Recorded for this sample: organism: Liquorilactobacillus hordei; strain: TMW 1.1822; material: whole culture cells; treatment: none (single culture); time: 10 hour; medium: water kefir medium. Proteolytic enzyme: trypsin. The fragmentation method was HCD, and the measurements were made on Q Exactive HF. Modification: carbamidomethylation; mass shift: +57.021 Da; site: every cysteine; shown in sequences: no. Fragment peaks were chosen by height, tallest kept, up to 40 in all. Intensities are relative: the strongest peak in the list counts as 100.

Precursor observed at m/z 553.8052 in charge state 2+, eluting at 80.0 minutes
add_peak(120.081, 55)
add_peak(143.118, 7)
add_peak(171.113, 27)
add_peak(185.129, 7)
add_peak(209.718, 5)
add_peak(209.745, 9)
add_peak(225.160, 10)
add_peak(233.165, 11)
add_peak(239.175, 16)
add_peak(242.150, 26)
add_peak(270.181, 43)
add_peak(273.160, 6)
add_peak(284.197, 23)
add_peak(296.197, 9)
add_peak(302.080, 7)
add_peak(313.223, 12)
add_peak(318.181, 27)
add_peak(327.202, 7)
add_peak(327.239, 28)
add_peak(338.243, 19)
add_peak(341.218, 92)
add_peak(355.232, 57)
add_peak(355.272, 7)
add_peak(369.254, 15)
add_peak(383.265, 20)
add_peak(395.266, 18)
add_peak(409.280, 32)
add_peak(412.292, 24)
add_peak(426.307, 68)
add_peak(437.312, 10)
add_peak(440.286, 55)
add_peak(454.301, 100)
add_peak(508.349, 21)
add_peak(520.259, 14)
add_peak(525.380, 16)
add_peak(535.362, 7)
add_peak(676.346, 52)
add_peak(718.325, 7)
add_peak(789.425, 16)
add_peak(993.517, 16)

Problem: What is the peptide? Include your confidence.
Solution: IGFIGVGNMAK - 0.99

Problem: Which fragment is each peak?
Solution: 120.08 = imm F, 143.12 = a2, 171.11 = b2, 270.18 = int IGV, 318.18 = b3, 327.20 = int IGVG, 520.26 = y5, 676.35 = y7, 789.43 = y8, 993.52 = y10

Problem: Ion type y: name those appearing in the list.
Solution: y5, y7, y8 and y10.

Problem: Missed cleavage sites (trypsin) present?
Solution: Missed cleavages: none.